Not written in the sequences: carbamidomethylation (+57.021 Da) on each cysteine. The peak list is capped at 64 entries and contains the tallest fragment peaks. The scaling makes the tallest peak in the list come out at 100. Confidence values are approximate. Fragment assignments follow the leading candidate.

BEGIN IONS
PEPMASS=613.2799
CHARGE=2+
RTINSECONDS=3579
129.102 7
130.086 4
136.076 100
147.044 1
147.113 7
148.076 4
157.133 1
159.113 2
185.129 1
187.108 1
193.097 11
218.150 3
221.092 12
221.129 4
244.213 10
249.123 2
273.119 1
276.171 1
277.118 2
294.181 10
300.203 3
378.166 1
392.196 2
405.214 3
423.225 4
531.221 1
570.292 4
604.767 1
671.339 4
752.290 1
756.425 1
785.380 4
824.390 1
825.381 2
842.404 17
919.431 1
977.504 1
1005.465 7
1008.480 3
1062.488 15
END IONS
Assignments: y1 +K = 147.113; y2 +F = 294.181; y3 +E = 423.225; y4 +F = 570.292; y5 +T = 671.339; y6 +N = 785.380; y7 +G = 842.404; y8 +Y = 1005.465; y9 +G = 1062.488; b2 +YG = 221.092; y1-H2O = 129.102; y1-NH3 = 130.086; y2-H2O = 276.171; y3-H2O = 405.214; y7-H2O = 824.390; y7-NH3 = 825.381; a2 = 193.097; precursor-NH3(2+) = 604.767; int TF-CO = 221.129; int TF = 249.123; int GNT = 273.119; int FE = 277.118; int TFE = 378.166; imm Y = 136.076
Assignment: YGYGNTFEFK (prob. 99%)
Formula: C59H76N12O17
Source protein: Uncharacterized protein (EHI_169900, C4M1B3)

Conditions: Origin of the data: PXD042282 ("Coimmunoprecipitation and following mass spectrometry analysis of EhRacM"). Sampled organism(s): Entamoeba histolytica HM-1:IMSS. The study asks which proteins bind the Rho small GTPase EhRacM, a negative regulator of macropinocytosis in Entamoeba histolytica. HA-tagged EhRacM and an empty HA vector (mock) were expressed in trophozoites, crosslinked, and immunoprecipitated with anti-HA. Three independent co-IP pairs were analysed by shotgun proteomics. Experimental condition: strain: HM-1:IMSS; material: trophozoites; genotype: empty vector (pEhEx-HA mock); treatment: DSP crosslinking; medium: BIS medium; extract: anti-HA co-immunoprecipitation eluate. Protease used: trypsin. Run on Orbitrap Fusion Lumos.